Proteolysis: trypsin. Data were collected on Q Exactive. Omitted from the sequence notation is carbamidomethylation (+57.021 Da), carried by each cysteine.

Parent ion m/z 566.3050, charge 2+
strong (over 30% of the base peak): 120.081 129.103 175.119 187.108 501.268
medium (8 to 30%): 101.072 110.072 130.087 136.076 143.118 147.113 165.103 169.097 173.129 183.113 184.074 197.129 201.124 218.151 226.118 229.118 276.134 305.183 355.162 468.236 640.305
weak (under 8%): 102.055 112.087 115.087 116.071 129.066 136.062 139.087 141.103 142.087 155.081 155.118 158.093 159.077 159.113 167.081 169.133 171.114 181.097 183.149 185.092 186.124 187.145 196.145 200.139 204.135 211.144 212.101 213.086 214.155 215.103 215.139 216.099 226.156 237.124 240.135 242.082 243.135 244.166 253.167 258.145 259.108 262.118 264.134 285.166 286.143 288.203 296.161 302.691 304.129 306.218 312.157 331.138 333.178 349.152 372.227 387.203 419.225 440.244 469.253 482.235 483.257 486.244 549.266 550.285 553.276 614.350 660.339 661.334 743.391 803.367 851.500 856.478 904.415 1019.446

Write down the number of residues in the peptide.
The peptide is 10 residues long.

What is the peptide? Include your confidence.
FQIEIPAGEK 0.99

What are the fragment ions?
- 120.081: immonium F
- 129.103: y1-H2O
- 501.268: y5
- 147.113: y1
- 130.087: y1-NH3
- 276.134: b2
- 355.162: internal PAGE
- 226.118: internal PAG
- 101.072: immonium Q
- 102.055: immonium E
- 333.178: y3
- 259.108: b2-NH3
- 856.478: y8
- 258.145: y2-H2O
- 614.350: y6
- 483.257: y5-H2O
- 743.391: y7

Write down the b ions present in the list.
b2.

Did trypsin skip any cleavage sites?
None present.